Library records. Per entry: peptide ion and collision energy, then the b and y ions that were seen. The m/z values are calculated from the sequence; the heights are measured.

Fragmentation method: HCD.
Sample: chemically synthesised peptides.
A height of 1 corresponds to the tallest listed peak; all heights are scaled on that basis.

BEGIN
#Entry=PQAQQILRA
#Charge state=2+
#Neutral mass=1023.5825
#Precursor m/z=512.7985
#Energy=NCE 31
m/z (Th),rel. int.,Ion
226.119,0.530,b2
246.156,0.080,y2
297.156,0.160,b3
359.240,0.110,y3
425.214,0.050,b4
464.272,0.050,y8²⁺
468.275,0.090,b8²⁺
472.324,0.110,y4
553.273,0.040,b5
600.383,0.180,y5
666.357,0.040,b6
728.441,0.260,y6
779.441,0.010,b7
799.478,1.000,y7
927.537,0.300,y8
END

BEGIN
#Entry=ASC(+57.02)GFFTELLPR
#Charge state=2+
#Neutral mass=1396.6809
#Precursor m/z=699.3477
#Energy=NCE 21
m/z (Th),rel. int.,Ion
159.076,0.040,b2
175.119,0.020,y1
272.172,1.000,y2
319.107,0.100,b3
376.129,0.120,b4
385.256,0.390,y3
498.340,0.160,y4
523.197,0.270,b5
620.313,0.960,y10²⁺
627.382,0.210,y5
663.829,0.150,y11²⁺
670.265,0.150,b6
728.430,0.500,y6
771.313,0.060,b7
875.499,0.780,y7
900.356,0.070,b8
1013.440,0.190,b9
1022.567,0.210,y8
1079.588,0.470,y9
1126.524,0.330,b10
1223.577,0.010,b11
1239.619,0.060,y10
END

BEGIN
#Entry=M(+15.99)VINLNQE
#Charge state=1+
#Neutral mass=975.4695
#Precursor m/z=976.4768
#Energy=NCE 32
m/z (Th),rel. int.,Ion
247.111,0.690,b2
276.119,0.280,y2
360.195,1.000,b3
390.162,0.270,y3
474.238,0.680,b4
587.322,0.750,b5
617.289,0.100,y5
END

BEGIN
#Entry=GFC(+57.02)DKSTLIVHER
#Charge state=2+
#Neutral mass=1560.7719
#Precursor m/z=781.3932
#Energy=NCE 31
m/z (Th),rel. int.,Ion
175.119,0.220,y1
205.097,0.130,b2
304.162,0.120,y2
365.128,0.180,b3
441.220,0.390,y3
477.772,0.020,y8²⁺
480.155,0.110,b4
540.289,0.400,y4
541.819,0.190,y9²⁺
599.333,0.070,y10²⁺
608.250,0.050,b5
653.373,0.270,y5
679.348,0.430,y11²⁺
695.282,0.090,b6
752.882,0.060,y12²⁺
766.457,0.240,y6
796.329,0.040,b7
867.505,0.390,y7
909.413,0.070,b8
954.537,1.000,y8
1022.498,0.060,b9
1082.632,0.210,y9
1121.566,0.050,b10
1197.659,0.280,y10
1258.625,0.040,b11
1357.689,0.090,y11
1387.667,0.030,b12
END

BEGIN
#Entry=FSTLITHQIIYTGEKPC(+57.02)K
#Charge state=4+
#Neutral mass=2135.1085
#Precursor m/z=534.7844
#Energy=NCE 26
m/z (Th),rel. int.,Ion
147.113,0.053,y1
235.108,0.293,b2
359.681,0.040,y6²⁺
404.196,0.107,y3
410.205,0.053,y7²⁺
491.737,0.147,y8²⁺
491.922,0.120,y12³⁺
525.605,0.253,y13³⁺
548.279,0.040,y9²⁺
563.299,0.653,y14³⁺
600.994,0.440,y15³⁺
604.821,0.067,y10²⁺
634.677,1.000,y16³⁺
663.687,0.947,y17³⁺
668.850,0.107,y11²⁺
718.355,0.227,y6
737.380,0.160,y12²⁺
787.903,0.333,y13²⁺
819.403,0.213,y7
844.445,0.293,y14²⁺
900.987,0.133,y15²⁺
982.466,0.227,y8
1095.550,0.053,y9
END

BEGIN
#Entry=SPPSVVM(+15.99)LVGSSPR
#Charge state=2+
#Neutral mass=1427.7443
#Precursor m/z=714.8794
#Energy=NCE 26
m/z (Th),rel. int.,Ion
175.119,0.020,y1
185.092,0.480,b2
272.172,0.100,y2
282.145,0.090,b3
359.204,0.100,y3
369.177,0.080,b4
446.236,0.080,y4
468.245,0.160,b5
503.257,0.370,y5
567.314,0.130,b6
602.326,0.200,y6
622.837,0.680,y12²⁺
671.363,0.860,y13²⁺
827.433,0.090,b8
862.445,0.270,y8
926.502,0.150,b9
961.514,0.470,y9
983.523,0.040,b10
1060.582,0.120,y10
1070.555,0.040,b11
1147.614,0.190,y11
1157.587,0.020,b12
1244.667,1.000,y12
END

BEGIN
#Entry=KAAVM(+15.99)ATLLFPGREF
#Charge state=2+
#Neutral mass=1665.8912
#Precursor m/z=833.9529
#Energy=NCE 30
m/z (Th),rel. int.,Ion
166.086,0.050,y1
200.139,0.080,b2
271.176,0.160,b3
370.245,0.300,b4
508.251,0.060,y4
517.280,0.060,b5
540.298,0.010,y9²⁺
605.304,1.000,y5
686.892,0.060,b13²⁺
689.365,0.070,b7
751.413,0.070,b14²⁺
752.373,0.590,y6
802.449,0.630,b8
865.457,0.450,y7
915.533,0.150,b9
978.541,0.280,y8
1062.602,0.170,b10
1079.588,0.340,y9
1150.625,0.390,y10
1297.661,0.170,y11
1396.729,0.060,y12
1467.766,0.030,y13
1538.804,0.020,y14
END

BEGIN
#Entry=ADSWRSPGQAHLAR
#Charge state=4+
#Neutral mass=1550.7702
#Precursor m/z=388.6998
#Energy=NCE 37
m/z (Th),rel. int.,Ion
175.119,0.790,y1
187.071,0.180,b2
246.156,0.390,y2
248.653,0.440,y4²⁺
359.240,1.000,y3
425.238,0.060,y8²⁺
496.299,0.690,y4
546.805,0.070,y10²⁺
567.336,0.440,y5
639.844,0.090,y11²⁺
695.395,0.090,y6
752.416,0.180,y7
849.469,0.110,y8
936.501,0.020,y9
985.449,0.030,b9
END

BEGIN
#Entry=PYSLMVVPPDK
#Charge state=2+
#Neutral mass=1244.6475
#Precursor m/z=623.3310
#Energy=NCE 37
m/z (Th),rel. int.,Ion
147.113,0.060,y1
261.123,0.170,b2
262.140,0.010,y2
348.155,0.160,b3
359.193,0.200,y3
456.245,1.000,y4
461.239,0.040,b4
555.314,0.070,y5
592.280,0.060,b5
691.348,0.030,b6
785.423,0.030,y7
985.539,0.130,y9
END